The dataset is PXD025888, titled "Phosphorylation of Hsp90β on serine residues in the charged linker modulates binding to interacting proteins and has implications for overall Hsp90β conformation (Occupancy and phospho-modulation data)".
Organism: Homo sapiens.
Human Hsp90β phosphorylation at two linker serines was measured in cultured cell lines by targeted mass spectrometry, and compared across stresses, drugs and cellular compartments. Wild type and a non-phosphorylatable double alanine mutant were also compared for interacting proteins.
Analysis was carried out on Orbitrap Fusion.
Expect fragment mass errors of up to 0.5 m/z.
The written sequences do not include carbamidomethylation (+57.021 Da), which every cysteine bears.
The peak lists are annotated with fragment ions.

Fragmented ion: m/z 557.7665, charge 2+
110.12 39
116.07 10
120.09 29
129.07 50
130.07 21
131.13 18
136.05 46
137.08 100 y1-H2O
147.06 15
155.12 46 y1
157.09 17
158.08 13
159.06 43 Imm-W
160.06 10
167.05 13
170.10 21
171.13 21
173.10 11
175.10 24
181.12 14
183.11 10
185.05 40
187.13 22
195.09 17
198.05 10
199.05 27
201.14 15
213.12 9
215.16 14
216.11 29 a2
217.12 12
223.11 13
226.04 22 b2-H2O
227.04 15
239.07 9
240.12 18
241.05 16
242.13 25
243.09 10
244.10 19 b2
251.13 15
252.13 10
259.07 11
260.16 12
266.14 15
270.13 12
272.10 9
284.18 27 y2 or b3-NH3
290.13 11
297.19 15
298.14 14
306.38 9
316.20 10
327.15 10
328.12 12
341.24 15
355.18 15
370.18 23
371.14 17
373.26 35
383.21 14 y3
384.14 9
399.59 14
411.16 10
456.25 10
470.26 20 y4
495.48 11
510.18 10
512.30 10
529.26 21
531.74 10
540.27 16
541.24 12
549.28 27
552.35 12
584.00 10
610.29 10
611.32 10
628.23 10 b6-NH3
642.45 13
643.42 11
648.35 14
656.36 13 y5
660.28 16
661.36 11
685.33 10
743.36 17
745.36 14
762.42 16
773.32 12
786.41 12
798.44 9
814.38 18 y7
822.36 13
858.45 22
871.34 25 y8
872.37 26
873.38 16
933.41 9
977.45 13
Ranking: {"NEGGTWSVEK[Label:13C(6)15N(2)]": "99%"}
Formula: C41[13C]6H71N11[15N]2O18 | Calculated mass: 1113.5182 Da | Precursor mass error: +0.2 ppm | Bond coverage: 6 of 9 | Protein's organism: Homo sapiens | Observed mass: 1113.518 Da | Stretches of unproven order: N1-E2, G4-T5, V8-E9